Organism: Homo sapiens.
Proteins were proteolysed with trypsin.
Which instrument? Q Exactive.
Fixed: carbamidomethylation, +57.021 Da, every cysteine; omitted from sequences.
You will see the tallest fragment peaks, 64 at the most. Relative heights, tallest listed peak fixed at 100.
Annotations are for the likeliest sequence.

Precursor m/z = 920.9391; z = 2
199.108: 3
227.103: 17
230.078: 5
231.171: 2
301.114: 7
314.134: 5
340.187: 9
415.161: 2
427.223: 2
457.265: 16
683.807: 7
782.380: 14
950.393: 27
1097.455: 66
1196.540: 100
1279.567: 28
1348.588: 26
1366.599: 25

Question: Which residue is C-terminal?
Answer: V, valine.

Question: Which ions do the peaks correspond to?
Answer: [(1196.54, "b11"), (1097.46, "b10"), (1279.57, "b12-18"), (950.39, "b9"), (1366.60, "b13-18"), (227.10, "internal PE"), (457.27, "y4"), (340.19, "internal PEI"), (301.11, "b3"), (683.81, "b13-18^2+"), (314.13, "internal SPE"), (230.08, "b2"), (199.11, "internal PE-28"), (231.17, "y2"), (415.16, "b4")]

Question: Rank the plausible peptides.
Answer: NDANPETHAFVTSPEIV [high]